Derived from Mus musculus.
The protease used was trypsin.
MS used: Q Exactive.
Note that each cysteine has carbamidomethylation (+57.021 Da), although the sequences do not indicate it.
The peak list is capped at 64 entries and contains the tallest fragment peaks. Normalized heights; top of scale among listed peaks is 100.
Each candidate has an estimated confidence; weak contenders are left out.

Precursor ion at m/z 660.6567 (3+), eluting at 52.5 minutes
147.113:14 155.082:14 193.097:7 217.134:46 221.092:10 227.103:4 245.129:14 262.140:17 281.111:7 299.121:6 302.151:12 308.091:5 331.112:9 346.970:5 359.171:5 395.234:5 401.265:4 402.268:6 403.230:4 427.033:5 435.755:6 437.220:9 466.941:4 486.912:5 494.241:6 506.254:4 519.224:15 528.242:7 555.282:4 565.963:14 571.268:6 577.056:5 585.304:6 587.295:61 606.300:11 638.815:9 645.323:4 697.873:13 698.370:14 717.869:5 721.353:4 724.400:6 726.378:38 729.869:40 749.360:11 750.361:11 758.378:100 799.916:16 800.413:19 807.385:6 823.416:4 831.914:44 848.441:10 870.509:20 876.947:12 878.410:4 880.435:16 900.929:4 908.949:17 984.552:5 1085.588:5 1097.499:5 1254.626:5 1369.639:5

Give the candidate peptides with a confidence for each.
#1 YGPFGPEM[Oxidation]TNPLREIDK 99%

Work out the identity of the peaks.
{"147.113": "y1", "193.097": "a2", "221.092": "b2", "262.140": "y2", "302.151": "int. GPF", "359.171": "int. GPFG", "435.755": "y7^2", "528.242": "int. PFGPE", "587.295": "y15^3", "606.300": "y16^3", "697.873": "y12-CH4SO^2", "698.370": "y12-CH4SO^2 iso1", "721.353": "y12-NH3^2", "724.400": "int. PLREID", "726.378": "y13-CH4SO^2", "729.869": "y12^2", "758.378": "y13^2", "799.916": "y14-CH4SO^2", "800.413": "y14-CH4SO^2 iso1", "831.914": "y14^2", "848.441": "y15-CH4SO^2", "870.509": "y7", "876.947": "y16-CH4SO^2", "880.435": "y15^2", "908.949": "y16^2", "984.552": "y8", "1085.588": "y9"}